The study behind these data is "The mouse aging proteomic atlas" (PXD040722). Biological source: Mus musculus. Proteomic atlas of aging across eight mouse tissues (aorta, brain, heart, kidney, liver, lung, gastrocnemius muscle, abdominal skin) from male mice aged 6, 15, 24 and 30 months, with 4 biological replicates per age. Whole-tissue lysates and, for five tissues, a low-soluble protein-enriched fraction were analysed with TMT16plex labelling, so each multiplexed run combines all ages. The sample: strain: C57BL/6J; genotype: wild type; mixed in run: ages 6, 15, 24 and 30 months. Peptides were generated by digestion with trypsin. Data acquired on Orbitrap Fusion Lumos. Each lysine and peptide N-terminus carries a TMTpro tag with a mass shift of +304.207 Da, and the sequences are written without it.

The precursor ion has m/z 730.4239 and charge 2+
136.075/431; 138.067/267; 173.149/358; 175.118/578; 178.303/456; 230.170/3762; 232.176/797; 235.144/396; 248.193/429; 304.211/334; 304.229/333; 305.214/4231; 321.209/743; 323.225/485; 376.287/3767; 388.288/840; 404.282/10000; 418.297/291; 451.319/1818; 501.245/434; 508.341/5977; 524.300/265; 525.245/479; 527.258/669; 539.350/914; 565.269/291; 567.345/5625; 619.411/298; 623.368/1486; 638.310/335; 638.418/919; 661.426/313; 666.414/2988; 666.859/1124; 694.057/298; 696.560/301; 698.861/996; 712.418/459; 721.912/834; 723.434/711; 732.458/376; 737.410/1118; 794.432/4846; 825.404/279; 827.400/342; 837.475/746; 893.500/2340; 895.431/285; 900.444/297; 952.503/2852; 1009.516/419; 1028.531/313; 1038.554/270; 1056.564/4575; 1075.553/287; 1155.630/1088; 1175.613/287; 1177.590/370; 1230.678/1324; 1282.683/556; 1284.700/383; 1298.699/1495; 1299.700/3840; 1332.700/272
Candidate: VYVGNDGK
Chance of being right: 99%
Mods: only the fixed ones
Chemical formula: C53[13C]14H108N12[15N]4O19
Protein: Alpha-amylase 1 (Amy1, P00687)
Protein positions: 482-489
Measured neutral mass: 1458.833 Da
Order not shown by the fragments: none
Interpreted peaks:
136.08,immonium Y
305.21,cleaved tag
376.29,a1
404.28,b1
451.32,y1
508.34,y2
539.35,a2
567.35,b2
623.37,y3
638.42,a3
666.41,b3
721.91,p-NH3 2+
723.43,b4
737.41,y4
794.43,y5
837.48,b5
893.50,y6
952.50,b6
1038.55,y7-H2O
1056.56,y7